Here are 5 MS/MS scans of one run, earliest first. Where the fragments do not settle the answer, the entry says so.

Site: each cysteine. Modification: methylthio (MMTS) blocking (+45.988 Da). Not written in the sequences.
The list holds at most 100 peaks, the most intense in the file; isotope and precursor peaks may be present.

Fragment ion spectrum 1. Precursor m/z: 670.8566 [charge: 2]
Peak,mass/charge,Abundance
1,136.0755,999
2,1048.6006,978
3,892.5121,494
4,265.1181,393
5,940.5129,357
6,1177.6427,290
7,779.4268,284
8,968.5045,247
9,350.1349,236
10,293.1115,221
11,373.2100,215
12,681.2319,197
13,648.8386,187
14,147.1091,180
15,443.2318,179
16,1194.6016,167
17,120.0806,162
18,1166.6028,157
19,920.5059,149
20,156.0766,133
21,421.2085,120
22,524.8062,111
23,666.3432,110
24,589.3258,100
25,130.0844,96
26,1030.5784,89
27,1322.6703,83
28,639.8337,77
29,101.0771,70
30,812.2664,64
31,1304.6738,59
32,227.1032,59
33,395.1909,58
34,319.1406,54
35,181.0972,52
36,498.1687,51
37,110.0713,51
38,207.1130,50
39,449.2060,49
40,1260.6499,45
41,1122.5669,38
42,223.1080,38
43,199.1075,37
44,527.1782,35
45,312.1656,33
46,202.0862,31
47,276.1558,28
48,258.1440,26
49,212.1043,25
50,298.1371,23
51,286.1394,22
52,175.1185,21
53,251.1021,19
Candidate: YEGVILTGLPEK with a sodium ion in place of a proton (+21.982 Da) (unlocalised)
P(correct): 90%
Measured neutral mass: 1339.699 Da
Interpreted peaks:
130.08 → y1-NH3
136.08 → Imm-Y
265.12 → a2
286.14 → int EGV
293.11 → b2
298.14 → y2
350.13 → b3
395.19 → y3
421.21 → a4
449.21 → b4
524.81 → y10(2+)
589.33 → y11(2+)
666.34 → y6
779.43 → y7
892.51 → y8
1048.60 → y10
1166.60 → a11
1177.64 → y11
1194.60 → b11

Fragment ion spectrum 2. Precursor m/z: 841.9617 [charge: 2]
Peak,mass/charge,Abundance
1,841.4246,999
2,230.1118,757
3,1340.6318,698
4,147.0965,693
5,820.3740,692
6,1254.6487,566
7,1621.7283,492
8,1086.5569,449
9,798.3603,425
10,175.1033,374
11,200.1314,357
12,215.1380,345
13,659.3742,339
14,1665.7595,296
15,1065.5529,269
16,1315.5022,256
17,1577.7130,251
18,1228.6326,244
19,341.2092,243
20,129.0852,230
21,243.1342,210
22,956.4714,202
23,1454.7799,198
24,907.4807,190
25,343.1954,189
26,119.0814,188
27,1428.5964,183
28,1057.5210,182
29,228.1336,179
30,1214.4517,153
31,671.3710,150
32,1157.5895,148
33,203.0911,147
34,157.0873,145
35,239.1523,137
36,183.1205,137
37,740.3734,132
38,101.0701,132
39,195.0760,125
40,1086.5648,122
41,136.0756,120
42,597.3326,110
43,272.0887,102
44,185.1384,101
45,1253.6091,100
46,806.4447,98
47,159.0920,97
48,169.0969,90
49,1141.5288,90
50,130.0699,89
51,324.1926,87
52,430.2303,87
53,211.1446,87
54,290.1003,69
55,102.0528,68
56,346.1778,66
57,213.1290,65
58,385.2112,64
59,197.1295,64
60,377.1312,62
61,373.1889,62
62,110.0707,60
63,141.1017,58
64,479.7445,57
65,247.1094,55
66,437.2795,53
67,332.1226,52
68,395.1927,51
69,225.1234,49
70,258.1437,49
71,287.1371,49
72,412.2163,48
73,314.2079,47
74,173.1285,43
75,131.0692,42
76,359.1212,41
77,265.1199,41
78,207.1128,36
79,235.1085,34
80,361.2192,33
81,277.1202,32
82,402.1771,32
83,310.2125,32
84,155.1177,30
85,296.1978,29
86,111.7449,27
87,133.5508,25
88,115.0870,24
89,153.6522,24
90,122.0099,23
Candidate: QVLLYSATFPTSVQK selected as M+1
P(correct): 50%
Measured neutral mass: 1681.909 Da (M+1 peak)
Interpreted peaks:
101.07 → a1
136.08 → Imm-Y
228.13 → b2
258.14 → y2-NH3
324.19 → b3-NH3
437.28 → b4-NH3
659.37 → y6
806.44 → y7
907.48 → y8
1065.55 → y10
1228.63 → y11
1454.78 → y13

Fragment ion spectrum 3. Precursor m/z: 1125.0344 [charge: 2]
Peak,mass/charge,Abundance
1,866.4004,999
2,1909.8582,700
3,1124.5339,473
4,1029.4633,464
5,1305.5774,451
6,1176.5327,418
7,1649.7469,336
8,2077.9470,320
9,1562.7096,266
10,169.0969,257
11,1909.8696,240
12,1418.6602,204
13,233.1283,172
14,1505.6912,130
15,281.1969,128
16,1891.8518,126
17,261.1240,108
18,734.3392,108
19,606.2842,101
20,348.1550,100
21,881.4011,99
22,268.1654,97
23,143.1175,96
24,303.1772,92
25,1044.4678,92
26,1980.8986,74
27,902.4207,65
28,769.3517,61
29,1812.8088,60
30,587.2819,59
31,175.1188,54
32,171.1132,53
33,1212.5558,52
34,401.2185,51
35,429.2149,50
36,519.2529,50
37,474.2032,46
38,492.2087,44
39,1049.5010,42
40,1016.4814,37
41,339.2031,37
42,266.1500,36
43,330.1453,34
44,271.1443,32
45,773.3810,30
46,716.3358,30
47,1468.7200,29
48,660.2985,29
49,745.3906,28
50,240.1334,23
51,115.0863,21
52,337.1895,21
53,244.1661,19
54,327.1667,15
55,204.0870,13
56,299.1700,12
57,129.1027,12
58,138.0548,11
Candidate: AVPAPYSGSLEFYPYSSEQR selected as M+1
P(correct): 99%
Modifications: none | Matched intensity: 83% | Measured neutral mass: 2248.054 Da (M+1 peak)
Interpreted peaks:
143.12 → a2
169.10 → int PA
171.11 → b2
175.12 → y1
233.13 → int PY-CO
261.12 → int PY
266.15 → int PAP
268.17 → b3
303.18 → y2
330.15 → int PYS-H2O
339.20 → b4
348.16 → int PYS
429.21 → int PAPY
492.21 → int PYSGS
519.25 → y4
606.28 → y5
769.35 → y6
866.40 → y7
1029.46 → y8
1124.53 → precursor(2+)
1176.53 → y9
1305.58 → y10
1418.66 → y11
1505.69 → y12
1562.71 → y13
1649.75 → y14
1812.81 → y15
1891.85 → y16-H2O
1909.86 → y16
1980.90 → y17
2077.95 → y18

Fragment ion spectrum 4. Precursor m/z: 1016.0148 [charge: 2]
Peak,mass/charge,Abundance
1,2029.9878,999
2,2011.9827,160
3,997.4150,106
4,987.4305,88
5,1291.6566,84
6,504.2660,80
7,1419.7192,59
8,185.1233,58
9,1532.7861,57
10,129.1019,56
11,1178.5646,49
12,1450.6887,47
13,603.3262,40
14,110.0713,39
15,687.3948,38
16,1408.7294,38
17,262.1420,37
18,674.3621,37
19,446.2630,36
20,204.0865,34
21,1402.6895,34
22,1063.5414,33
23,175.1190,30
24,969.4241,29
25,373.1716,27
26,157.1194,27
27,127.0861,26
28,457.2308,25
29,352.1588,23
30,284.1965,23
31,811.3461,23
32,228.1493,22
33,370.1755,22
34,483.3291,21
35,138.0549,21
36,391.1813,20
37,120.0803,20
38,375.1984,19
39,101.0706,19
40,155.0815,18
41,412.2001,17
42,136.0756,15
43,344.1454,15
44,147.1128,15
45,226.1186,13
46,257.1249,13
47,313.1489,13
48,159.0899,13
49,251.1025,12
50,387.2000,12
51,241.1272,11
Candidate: GPSQQLQLDNQFAVLEDK selected as M+1
P(correct): 99%
Modifications: none | Matched intensity: 29% | Measured neutral mass: 2030.015 Da (M+1 peak)
Interpreted peaks:
101.07 → Imm-Q
120.08 → Imm-F
127.09 → a2
129.10 → y1-H2O
147.11 → y1
155.08 → b2
262.14 → y2
284.20 → int AVL
313.15 → int PSQ
352.16 → b4-H2O
370.18 → b4
373.17 → y3-H2O
391.18 → y3
457.23 → int VLED
504.27 → y4
603.33 → y5
674.36 → y6
1063.54 → y9
1178.56 → y10
1291.66 → y11
1402.69 → y12-NH3
1419.72 → y12
1532.79 → y13

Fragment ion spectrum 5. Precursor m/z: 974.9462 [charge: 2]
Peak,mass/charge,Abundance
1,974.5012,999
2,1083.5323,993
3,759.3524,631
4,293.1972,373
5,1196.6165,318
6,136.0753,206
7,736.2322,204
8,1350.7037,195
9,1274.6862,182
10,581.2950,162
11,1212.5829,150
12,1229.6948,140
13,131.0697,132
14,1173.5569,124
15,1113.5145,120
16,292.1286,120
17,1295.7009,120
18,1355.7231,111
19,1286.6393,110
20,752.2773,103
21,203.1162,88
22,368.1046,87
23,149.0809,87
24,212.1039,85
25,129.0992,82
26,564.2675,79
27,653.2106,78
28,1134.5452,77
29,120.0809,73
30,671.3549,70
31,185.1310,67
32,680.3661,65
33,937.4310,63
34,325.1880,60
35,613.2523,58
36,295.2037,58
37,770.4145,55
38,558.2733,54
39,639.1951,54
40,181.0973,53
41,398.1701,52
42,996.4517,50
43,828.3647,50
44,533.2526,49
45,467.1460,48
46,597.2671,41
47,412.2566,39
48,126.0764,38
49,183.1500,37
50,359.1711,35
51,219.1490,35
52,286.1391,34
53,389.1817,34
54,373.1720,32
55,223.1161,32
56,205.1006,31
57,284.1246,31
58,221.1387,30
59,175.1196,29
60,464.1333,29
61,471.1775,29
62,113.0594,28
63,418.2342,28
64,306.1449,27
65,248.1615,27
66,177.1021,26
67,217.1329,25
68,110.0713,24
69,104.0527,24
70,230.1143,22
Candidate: LGDSCMVLPNIPEDEAAK selected as M+1
P(correct): 90%
Modifications: only the fixed ones | Matched intensity: 30% | Measured neutral mass: 1947.878 Da (M+1 peak)
Interpreted peaks:
104.05 → Imm-M
286.14 → b3
325.19 → int LPN
373.17 → b4
418.23 → y4
467.15 → int SCMV
533.25 → y5
653.21 → b6
752.28 → b7
759.35 → y7
1083.53 → y10
1196.62 → y11

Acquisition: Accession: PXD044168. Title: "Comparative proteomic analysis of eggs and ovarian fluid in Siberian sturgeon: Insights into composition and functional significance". Sample species: Acipenser baerii. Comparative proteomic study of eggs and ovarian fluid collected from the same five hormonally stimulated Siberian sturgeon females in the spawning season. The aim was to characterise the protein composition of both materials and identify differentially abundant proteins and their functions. The digesting enzyme was trypsin. Instrument | Orbitrap Exploris 480.